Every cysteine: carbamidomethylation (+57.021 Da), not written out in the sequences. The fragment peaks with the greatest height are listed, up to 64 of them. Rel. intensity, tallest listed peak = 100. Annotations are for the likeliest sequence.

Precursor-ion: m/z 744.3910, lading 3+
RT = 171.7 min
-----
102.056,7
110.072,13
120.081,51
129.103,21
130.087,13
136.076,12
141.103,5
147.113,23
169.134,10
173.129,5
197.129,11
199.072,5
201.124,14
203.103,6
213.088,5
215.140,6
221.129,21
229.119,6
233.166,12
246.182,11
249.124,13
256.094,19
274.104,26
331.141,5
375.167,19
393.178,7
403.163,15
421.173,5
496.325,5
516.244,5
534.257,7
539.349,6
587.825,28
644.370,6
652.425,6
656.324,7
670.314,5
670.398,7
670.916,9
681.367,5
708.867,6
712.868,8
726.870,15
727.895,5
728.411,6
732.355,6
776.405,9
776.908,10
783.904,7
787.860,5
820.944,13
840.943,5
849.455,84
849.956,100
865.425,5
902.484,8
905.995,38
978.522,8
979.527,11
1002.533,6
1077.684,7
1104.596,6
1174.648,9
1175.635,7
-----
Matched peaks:
y1 +K 147.11
y2 +V 246.18
y4 +HI 496.33
y5 +R 652.43
y9 1077.68
y9^2+ 539.35
y11^2+ +FD 670.40
y14^2+ +GED 820.94
y15^2+ +G 849.46
y16^2+ +L 906.00
y17^2+ +F 979.53
b3 +GDT 274.10
b4 +F 421.17
b5 +L 534.26
y1-H2O 129.10
y1-NH3 130.09
y15-NH3^2+ 840.94
b3-H2O 256.09
b4-H2O 403.16
b5-H2O 516.24
a4 393.18
int TF-CO 221.13
int TF 249.12
Imm-E 102.06
Imm-H 110.07
Imm-F 120.08
y15^2+ isotope 849.96
Proposed peptide: GDTFLGGEDFDQALLRHIVK - confident, 99%
Modifications: none
Intensity explained: 64%
Cleavages seen: 10 of 19
Taxon: Homo sapiens
Measured neutral mass: 2230.151 Da
Residues whose order the peaks leave open: G1-T3, G7-D9, F10-D11, Q12-L15, H17-I18

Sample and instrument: organism=Homo sapiens. Sample conditions: method: Q Exactive, LC-MS/MS. The data were collected using HCD fragmentation.